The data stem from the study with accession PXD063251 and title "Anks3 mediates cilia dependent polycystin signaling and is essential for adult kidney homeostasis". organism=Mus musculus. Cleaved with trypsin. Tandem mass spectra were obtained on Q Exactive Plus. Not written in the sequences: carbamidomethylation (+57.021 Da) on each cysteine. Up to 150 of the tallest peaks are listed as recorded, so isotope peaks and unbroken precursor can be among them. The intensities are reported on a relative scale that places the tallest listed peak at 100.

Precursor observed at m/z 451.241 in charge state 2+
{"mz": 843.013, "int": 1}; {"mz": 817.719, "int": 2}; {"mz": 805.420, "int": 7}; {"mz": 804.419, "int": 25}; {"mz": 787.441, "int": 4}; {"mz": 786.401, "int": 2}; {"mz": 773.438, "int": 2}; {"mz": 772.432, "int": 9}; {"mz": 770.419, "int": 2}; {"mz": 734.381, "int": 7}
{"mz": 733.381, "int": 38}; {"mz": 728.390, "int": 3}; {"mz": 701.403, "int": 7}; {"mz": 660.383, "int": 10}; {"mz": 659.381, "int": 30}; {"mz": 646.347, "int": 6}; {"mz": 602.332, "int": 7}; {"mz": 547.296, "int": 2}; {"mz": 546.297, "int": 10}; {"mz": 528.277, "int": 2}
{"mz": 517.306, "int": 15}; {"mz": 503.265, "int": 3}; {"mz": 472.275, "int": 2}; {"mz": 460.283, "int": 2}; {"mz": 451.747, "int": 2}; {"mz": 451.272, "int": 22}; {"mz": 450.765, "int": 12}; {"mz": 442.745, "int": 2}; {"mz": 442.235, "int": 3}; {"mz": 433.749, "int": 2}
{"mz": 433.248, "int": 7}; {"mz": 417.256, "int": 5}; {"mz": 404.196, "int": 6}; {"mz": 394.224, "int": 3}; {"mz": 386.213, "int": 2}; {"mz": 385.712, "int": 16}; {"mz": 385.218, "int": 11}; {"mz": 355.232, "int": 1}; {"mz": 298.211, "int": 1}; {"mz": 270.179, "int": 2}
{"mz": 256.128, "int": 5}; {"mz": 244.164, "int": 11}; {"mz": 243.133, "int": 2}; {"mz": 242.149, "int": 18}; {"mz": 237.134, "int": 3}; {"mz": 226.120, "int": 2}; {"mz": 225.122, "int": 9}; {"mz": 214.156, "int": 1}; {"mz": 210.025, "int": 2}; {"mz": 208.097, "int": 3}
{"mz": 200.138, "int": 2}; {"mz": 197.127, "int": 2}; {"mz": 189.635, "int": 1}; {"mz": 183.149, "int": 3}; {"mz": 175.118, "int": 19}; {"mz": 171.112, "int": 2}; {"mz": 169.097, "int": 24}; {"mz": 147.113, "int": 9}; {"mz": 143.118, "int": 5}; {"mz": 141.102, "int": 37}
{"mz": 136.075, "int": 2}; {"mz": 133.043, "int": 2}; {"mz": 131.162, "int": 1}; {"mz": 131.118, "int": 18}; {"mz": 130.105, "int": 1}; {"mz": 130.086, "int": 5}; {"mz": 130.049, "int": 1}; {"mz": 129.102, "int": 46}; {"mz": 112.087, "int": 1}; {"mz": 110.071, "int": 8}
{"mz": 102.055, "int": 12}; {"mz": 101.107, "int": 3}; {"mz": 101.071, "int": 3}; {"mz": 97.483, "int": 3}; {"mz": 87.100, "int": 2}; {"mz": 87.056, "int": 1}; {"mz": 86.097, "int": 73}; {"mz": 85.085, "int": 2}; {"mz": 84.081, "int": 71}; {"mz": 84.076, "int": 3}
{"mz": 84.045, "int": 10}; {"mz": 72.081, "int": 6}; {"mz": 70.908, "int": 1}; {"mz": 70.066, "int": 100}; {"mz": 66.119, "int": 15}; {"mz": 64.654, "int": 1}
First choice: PASEGATLR
Assignment confidence: 99%
Elemental formula: C37H64N12O14
Monoisotopic mass: 900.4665 Da
Backbone bonds with an ion: 6 of 8
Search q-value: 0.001
Species: Mus musculus
Explained peaks: 70.07: immonium P, 84.05: immonium E-H2O, 86.10: immonium L/I, 87.10: immonium L/I isotope, 102.06: immonium E, 112.09: immonium R-NH3, 141.10: a2, 169.10: b2, 175.12: y1, 256.13: b3, 442.24: prec-H2O++, 460.28: y4, 517.31: y5, 646.35: y6, 733.38: y7, 734.38: y7 isotope, 786.40: y8-H2O, 804.42: y8, 805.42: y8 isotope